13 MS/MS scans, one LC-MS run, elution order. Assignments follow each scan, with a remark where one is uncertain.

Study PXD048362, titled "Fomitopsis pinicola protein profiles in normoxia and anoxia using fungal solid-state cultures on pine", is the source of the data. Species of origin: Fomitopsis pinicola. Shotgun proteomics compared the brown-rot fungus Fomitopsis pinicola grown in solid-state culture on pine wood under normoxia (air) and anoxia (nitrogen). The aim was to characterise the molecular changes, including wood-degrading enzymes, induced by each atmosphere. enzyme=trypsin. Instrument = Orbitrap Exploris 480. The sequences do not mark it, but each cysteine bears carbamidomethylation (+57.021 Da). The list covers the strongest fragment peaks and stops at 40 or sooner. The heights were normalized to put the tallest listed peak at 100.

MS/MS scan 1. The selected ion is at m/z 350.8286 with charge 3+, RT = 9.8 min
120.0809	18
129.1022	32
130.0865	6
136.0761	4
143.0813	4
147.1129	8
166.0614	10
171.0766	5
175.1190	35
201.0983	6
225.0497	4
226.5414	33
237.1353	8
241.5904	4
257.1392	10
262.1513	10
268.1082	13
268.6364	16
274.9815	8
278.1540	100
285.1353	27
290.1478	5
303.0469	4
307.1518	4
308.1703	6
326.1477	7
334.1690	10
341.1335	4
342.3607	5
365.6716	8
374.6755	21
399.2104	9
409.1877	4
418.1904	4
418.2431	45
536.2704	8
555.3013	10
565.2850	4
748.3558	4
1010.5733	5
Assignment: NTSPDHHSR
Confidence: confident
Precursor error: +0.1 ppm
Cleavages seen: 7 of 8
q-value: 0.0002
Fragment annotation: 175.1190 is y1+, 262.1513 is y2+, 268.6364 is y4++, 326.1477 is y5++, 365.6716 is y6-H2O++, 374.6755 is y6++, 399.2104 is y3+, 409.1877 is y7-H2O++, 418.1904 is y7++, 536.2704 is y4+, 748.3558 is y6+

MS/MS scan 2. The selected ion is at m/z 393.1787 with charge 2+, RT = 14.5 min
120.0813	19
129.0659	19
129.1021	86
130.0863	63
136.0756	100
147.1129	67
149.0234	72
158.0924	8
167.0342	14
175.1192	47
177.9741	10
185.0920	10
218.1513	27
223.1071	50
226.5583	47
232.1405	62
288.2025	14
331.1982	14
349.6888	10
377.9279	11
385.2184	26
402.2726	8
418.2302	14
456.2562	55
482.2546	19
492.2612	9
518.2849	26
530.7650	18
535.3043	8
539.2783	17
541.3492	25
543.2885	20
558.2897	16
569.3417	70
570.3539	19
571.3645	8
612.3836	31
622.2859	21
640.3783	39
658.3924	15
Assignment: YGM(+15.99)SPSK
Confidence: confident
Precursor error: +0.4 ppm
Cleavages seen: 4 of 6
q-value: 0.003
Fragment annotation: 129.1021 is y1-H2O+, 130.0863 is y1-NH3+, 136.0756 is immonium Y, 147.1129 is y1+, 331.1982 is y3+, 418.2302 is y4+, 558.2897 is y6-CH4SO+, 622.2859 is y6+

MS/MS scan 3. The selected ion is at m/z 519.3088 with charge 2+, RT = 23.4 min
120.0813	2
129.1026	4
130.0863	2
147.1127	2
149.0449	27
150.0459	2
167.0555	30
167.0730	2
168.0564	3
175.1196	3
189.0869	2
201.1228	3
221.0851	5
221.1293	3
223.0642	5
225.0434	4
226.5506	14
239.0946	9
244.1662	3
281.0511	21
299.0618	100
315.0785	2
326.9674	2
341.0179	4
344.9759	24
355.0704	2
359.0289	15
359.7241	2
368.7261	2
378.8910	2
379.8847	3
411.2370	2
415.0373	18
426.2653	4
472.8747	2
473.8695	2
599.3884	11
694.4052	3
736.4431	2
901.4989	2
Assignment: STIHPILTR
Confidence: probable
Precursor error: +0.1 ppm
Cleavages seen: 4 of 8
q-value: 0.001
Fragment annotation: 175.1196 is y1+, 189.0869 is b2+, 359.7241 is y6-H2O++, 368.7261 is y6++, 599.3884 is y5+, 736.4431 is y6+

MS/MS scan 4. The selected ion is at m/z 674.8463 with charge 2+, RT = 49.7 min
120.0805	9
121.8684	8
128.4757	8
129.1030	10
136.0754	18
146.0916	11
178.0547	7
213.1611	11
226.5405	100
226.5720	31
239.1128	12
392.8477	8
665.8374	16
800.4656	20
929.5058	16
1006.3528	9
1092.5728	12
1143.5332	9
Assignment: QQYEQEIAALR
Confidence: probable
Precursor error: -0.2 ppm
Cleavages seen: 3 of 10
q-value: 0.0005
Source protein: Transcriptional repressor Tup1 N-terminal domain-containing protein (FOMPIDRAFT_1154080, S8DKS9)
Fragment annotation: 136.0754 is immonium Y, 239.1128 is b2-H2O+, 665.8374 is p-H2O++, 800.4656 is y7+, 929.5058 is y8+, 1092.5728 is y9+

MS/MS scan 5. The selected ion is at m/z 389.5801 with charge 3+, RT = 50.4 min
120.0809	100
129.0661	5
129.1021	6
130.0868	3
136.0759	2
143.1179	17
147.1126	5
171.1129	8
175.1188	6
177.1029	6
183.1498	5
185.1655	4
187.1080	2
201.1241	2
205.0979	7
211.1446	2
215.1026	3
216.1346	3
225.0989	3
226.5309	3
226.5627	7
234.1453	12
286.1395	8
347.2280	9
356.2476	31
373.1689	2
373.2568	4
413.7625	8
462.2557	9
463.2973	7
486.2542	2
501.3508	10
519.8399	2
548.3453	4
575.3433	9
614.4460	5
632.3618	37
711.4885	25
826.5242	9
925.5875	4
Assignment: AGIVDPLKVVR
Confidence: confident
Precursor error: +0.2 ppm
Cleavages seen: 9 of 10
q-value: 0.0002
Fragment annotation: 129.0661 is b2+, 175.1188 is y1+, 356.2476 is y6++, 373.2568 is y3+, 413.7625 is y7++, 463.2973 is y8++, 501.3508 is y4+, 519.8399 is y9++, 548.3453 is y10++, 614.4460 is y5+, 711.4885 is y6+, 826.5242 is y7+, 925.5875 is y8+

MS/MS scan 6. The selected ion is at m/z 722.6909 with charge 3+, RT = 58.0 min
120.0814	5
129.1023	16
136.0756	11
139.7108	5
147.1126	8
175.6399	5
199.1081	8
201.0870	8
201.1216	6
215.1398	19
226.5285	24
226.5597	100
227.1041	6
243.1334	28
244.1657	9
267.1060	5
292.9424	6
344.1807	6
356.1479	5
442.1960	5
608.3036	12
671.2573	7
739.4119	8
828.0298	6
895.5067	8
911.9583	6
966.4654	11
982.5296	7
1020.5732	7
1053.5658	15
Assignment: LETPEEAEDVASGVHELNVK
Confidence: probable
Precursor error: +1.0 ppm
Cleavages seen: 7 of 19
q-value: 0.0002
Source protein: Uncharacterized protein (FOMPIDRAFT_1022350, S8EE83)
Fragment annotation: 129.1023 is y1-H2O+, 147.1126 is y1+, 215.1398 is a2+, 243.1334 is b2+, 344.1807 is b3+, 739.4119 is y6+, 895.5067 is y8+, 982.5296 is y9+, 1053.5658 is y10+

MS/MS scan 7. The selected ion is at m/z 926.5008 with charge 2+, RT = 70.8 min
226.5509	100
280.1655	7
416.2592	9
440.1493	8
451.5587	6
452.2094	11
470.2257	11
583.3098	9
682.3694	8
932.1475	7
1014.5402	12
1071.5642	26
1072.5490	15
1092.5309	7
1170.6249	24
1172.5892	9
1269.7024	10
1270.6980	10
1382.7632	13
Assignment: GDPTVLVVGGGQAGLDVAAR
Confidence: probable
Precursor error: +1.1 ppm
Cleavages seen: 6 of 19
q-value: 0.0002
Source protein: FAD/NAD-binding domain-containing protein (FOMPIDRAFT_143501, S8F254)
Fragment annotation: 416.2592 is y4+, 452.2094 is b5-H2O+, 470.2257 is b5+, 583.3098 is b6+, 682.3694 is b7+, 1014.5402 is y11+, 1071.5642 is y12+, 1170.6249 is y13+, 1269.7024 is y14+, 1270.6980 is y14+ M+1, 1382.7632 is y15+

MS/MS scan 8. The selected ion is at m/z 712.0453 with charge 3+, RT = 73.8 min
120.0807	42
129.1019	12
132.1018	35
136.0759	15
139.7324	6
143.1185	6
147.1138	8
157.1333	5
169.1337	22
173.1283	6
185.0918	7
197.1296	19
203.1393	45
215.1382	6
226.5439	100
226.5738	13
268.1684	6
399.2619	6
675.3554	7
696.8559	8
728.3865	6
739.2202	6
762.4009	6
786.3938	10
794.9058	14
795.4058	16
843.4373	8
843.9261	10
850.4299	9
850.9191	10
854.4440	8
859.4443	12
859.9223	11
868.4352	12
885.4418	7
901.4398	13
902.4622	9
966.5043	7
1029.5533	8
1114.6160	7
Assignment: QGGLRYPEKIETTDFPVAL
Confidence: probable
Precursor error: +1.6 ppm
Cleavages seen: 8 of 18
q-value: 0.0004
Source protein: D-xylose 1-dehydrogenase (NADP(+), D-xylono-1,5-lactone-forming) (FOMPIDRAFT_153473, S8G5G5)
Fragment annotation: 120.0807 is immonium F, 132.1018 is y1+, 136.0759 is immonium Y, 169.1337 is internal PV-CO, 197.1296 is internal PV, 203.1393 is y2+, 399.2619 is y4+, 675.3554 is b6+, 728.3865 is b13-H2O++, 762.4009 is y7+, 786.3938 is b14-NH3++, 794.9058 is b14++, 795.4058 is b14++ M+1, 859.4443 is b15-H2O++, 859.9223 is b15-NH3++, 868.4352 is b15++, 901.4398 is b8+, 966.5043 is b17++, 1029.5533 is b9+

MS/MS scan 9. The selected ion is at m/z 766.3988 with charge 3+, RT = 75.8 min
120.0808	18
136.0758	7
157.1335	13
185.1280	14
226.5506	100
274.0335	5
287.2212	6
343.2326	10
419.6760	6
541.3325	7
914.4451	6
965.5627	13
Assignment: LAFADSQHFVTDPDVLPTPVK
Confidence: possible
Fragment annotation: 120.0808 is immonium F, 157.1335 is a2+, 185.1280 is b2+, 343.2326 is y3+, 541.3325 is y5+, 965.5627 is y9+

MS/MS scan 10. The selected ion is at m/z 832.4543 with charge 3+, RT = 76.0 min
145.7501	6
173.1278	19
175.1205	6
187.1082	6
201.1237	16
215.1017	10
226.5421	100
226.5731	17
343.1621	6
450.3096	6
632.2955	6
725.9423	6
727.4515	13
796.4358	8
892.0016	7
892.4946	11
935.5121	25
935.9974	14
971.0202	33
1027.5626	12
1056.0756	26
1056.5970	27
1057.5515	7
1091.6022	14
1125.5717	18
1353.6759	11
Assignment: VDVAGLASAASRPTTEIEPQLTLR
Confidence: probable
Precursor error: +0.8 ppm
Cleavages seen: 9 of 23
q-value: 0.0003
Source protein: Striatin N-terminal domain-containing protein (FOMPIDRAFT_61493, S8EJT3)
Fragment annotation: 175.1205 is y1+, 187.1082 is a2+, 215.1017 is b2+, 343.1621 is internal DVAG, 727.4515 is y6+, 892.0016 is y16++, 935.5121 is y17++, 971.0202 is y18++, 1027.5626 is y19++, 1056.0756 is y20++, 1091.6022 is y21++

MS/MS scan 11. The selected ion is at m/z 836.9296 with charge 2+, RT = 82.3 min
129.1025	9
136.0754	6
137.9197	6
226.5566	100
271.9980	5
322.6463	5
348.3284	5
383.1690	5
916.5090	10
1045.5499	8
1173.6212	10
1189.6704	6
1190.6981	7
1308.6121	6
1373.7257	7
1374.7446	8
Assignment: NGQTVQEAIEDIVTR
Confidence: probable
Precursor error: +1.1 ppm
Cleavages seen: 4 of 14
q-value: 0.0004
Source protein: Mitochondrial escape protein 2 (FOMPIDRAFT_152526, S8E6E8)
Fragment annotation: 383.1690 is b4-H2O+, 916.5090 is y8+, 1045.5499 is y9+, 1173.6212 is y10+, 1373.7257 is y12+

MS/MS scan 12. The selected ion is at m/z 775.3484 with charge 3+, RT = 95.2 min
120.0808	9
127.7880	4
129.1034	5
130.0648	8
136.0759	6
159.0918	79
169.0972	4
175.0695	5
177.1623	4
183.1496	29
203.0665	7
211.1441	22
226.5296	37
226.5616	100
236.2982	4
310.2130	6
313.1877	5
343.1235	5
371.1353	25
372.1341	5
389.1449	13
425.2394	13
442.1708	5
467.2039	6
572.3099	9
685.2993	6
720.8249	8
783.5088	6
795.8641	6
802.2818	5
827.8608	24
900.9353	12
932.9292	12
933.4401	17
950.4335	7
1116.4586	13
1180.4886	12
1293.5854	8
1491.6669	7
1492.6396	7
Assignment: DSWAPIVDFIDDQHEAYM(+15.99)R
Confidence: probable
Precursor error: +0.8 ppm
Cleavages seen: 8 of 18
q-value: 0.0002
Fragment annotation: 120.0808 is immonium F, 136.0759 is immonium Y, 159.0918 is immonium W, 175.0695 is a2+, 203.0665 is b2+, 310.2130 is internal PIV, 371.1353 is b3-H2O+, 389.1449 is b3+, 425.2394 is internal PIVD, 442.1708 is b4-H2O+, 467.2039 is y7-NH3++, 572.3099 is internal PIVDF, 685.2993 is y5+, 720.8249 is y11++, 795.8641 is y13-CH4SO++, 827.8608 is y13++, 900.9353 is y15-CH4SO++, 932.9292 is y15++, 950.4335 is y7+, 1180.4886 is y9+

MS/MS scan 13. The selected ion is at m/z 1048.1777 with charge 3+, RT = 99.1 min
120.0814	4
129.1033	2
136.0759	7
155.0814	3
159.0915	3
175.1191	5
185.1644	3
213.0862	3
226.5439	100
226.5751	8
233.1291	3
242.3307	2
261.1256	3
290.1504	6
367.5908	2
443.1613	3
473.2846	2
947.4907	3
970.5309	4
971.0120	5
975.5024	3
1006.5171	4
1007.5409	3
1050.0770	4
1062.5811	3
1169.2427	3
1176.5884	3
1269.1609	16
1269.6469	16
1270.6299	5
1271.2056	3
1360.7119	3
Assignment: (+42.01)-MDPGYPSNDIAPIAILMDELRAEDVQAR
Confidence: possible
Fragment annotation: 136.0759 is immonium Y, 175.1191 is y1+, 443.1613 is b4+, 473.2846 is y4+, 1062.5811 is y19++, 1269.1609 is y23++